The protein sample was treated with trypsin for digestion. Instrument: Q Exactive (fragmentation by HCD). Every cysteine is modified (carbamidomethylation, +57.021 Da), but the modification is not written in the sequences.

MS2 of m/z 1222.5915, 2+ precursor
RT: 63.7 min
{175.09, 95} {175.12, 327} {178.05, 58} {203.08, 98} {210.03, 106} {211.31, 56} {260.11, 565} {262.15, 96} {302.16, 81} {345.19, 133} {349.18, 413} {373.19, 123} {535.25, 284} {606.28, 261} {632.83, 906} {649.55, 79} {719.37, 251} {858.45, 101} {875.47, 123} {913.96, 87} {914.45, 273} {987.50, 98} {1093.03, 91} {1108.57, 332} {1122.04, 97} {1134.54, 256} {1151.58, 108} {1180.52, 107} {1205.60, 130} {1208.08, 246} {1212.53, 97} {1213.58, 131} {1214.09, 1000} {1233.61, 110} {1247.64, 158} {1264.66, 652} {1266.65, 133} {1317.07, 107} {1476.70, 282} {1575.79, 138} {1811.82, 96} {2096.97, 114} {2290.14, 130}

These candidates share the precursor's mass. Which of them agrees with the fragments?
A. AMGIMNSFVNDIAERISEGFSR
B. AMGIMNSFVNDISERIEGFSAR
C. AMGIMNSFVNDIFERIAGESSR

Choice C, AMGIMNSFVNDIFERIAGESSR.

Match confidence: 0.99
Explained peaks:
mz,ion
632.83,y11²⁺
1264.66,y11
260.11,b3
349.18,y3
175.12,y1
535.25,y5
1476.70,y13-NH3
606.28,y6
1134.54,y10-NH3
719.37,y7
1247.64,y11-NH3
1575.79,y14-NH3
345.19,a4
1213.58,parent-H2O²⁺
875.47,y8
373.19,b4
1151.58,y10
1180.52,b11
858.45,y8-NH3
203.08,b2
262.15,y2
175.09,a2
1093.03,y19²⁺
913.96,y16²⁺
302.16,int. MGI